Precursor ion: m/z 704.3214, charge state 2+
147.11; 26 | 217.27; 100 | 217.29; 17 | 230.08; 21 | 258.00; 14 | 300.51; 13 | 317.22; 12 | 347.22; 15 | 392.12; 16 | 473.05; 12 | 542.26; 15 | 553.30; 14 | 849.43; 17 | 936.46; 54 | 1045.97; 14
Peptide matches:
1. NDNGASGQTSESIK	good, 90%
Formula: C54H90N18O26
Mass error: +0.6 ppm
Matched intensity: 37%
Bond coverage: 5 of 13
Measured neutral mass: 1406.628 Da
Fragment ions: {"y1": 147.11, "y3": 347.22, "y8": 849.43, "y9": 936.46, "b2": 230.08}

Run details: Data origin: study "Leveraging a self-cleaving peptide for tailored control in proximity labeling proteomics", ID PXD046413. Source species: Homo sapiens. The sample: material: cells; extract: streptavidin pull-down of biotinylated proteins. Proteins were digested with trypsin. Instrument used: Q Exactive HF. Fragment m/z values are singly charged equivalents where a charge could be assigned, and as recorded otherwise.